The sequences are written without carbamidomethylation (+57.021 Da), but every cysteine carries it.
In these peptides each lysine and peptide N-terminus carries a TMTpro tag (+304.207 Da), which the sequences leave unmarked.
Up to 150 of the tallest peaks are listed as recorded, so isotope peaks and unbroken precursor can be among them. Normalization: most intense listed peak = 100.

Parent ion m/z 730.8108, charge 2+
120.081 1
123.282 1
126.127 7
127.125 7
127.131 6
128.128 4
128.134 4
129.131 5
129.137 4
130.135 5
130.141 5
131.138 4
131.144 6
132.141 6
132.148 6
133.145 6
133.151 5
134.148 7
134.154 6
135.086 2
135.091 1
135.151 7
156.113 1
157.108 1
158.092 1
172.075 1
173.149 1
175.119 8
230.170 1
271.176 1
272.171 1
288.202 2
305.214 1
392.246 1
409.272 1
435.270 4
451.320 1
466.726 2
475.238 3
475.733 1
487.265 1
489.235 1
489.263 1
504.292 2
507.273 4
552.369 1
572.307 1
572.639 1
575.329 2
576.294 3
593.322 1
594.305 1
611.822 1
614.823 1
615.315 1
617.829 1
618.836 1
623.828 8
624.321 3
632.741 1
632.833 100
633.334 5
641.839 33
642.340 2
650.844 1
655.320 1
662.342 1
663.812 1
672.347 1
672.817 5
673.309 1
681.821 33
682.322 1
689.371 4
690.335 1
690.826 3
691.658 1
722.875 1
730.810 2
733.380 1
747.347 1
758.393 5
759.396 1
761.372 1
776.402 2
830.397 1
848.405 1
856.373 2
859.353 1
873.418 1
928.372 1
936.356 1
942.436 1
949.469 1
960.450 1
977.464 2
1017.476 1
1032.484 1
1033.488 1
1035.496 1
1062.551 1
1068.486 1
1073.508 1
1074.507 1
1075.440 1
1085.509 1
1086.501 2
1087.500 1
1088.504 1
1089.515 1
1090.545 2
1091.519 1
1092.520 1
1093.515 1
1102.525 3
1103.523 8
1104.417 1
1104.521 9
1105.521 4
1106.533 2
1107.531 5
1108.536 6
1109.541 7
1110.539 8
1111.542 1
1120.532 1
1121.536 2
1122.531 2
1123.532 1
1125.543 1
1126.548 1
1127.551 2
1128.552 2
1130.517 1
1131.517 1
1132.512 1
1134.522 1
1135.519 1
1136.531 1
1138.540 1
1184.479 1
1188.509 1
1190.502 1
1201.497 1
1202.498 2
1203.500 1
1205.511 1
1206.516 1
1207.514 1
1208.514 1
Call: SDS[Phospho]NAS[Phospho]FLR (99%)
Mods: phosphorylation on S3 and phosphorylation on S6
Molecular formula: C49[13C]7H92N14[15N]2O25P2
Calculated mass: 1459.6070 Da
Mass error: +0.0 ppm
Matched intensity: 38%
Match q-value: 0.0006
Protein match: Ankyrin-2 (ANK2, Q01484)
Location: 29-37
Organism: Homo sapiens
Stretches of unproven order: S3-N4
Interpreted peaks: 120.081: imm F, 126.127: reporter, 127.125: reporter, 127.131: reporter, 128.128: reporter, 128.134: reporter, 129.131: reporter, 129.137: reporter, 130.135: reporter, 130.141: reporter, 131.138: reporter, 131.144: reporter, 132.141: reporter, 132.148: reporter, 133.145: reporter, 133.151: reporter, 134.148: reporter, 134.154: reporter, 135.151: reporter, 157.108: y1-H2O, 158.092: y1-NH3, 175.119: y1, 271.176: y2-NH3, 288.202: y2, 305.214: intact tag, 392.246: b1, 435.270: y3, 489.263: b2-H2O, 504.292: y4-H3PO4, 507.273: b2, 575.329: y5-H3PO4, 576.294: b3-H3PO4, 673.309: y5, 681.821: precursor-H3PO4++, 682.322: precursor-H3PO4++ M+1, 689.371: y6-H3PO4, 690.335: b4-H3PO4, 730.810: precursor++, 761.372: b5-H3PO4, 856.373: y7-H3PO4, 859.353: b5, 928.372: b6-H3PO4, 1075.440: b7-H3PO4

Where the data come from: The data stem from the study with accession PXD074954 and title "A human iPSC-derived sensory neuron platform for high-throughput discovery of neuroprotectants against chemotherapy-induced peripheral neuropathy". Origin (species): Homo sapiens. Experimental condition: run type: fraction series; extract: Fe-NTA phosphopeptide enrichment; fraction: 17. Enzymatic digestion was performed using trypsin. Instrument used: Orbitrap Ascend. Fragmentation used: HCD.